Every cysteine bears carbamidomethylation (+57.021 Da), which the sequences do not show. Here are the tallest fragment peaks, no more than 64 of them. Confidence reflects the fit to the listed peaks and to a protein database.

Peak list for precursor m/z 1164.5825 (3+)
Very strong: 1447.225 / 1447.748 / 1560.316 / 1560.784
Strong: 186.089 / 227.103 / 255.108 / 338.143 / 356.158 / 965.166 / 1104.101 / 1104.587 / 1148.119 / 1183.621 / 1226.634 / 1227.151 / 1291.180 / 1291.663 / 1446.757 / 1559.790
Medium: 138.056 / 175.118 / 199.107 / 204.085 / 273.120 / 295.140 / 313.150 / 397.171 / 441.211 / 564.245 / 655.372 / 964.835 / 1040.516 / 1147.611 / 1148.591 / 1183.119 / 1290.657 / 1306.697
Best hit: ANSTPEPSQQSASPLSAAESLESPGSNRPVVAGLR (0.90)
Monoisotopic mass: 3490.7288 Da; Matched intensity: 39%; Protein: PDZ and LIM domain protein 5 (Pdlim5, Q62920); Residues: 306-340; Taxon: Rattus norvegicus
Peak annotations: [(175.12, "y1"), (186.09, "b2"), (255.11, "b3-H2O"), (273.12, "b3"), (295.14, "int(PSQ-H2O)"), (313.15, "int(PSQ)"), (356.16, "b4-H2O"), (441.21, "int(PSQQ)"), (655.37, "y13^2"), (1104.10, "y22^2"), (1147.61, "y23^2"), (1148.12, "y23^2 M+1"), (1183.12, "y24^2"), (1183.62, "y24^2 M+1"), (1226.63, "y25^2"), (1290.66, "y26^2"), (1446.76, "y29^2"), (1559.79, "y31^2")]

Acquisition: Organism of origin: Rattus norvegicus. The protease here was trypsin. MS used: Q Exactive.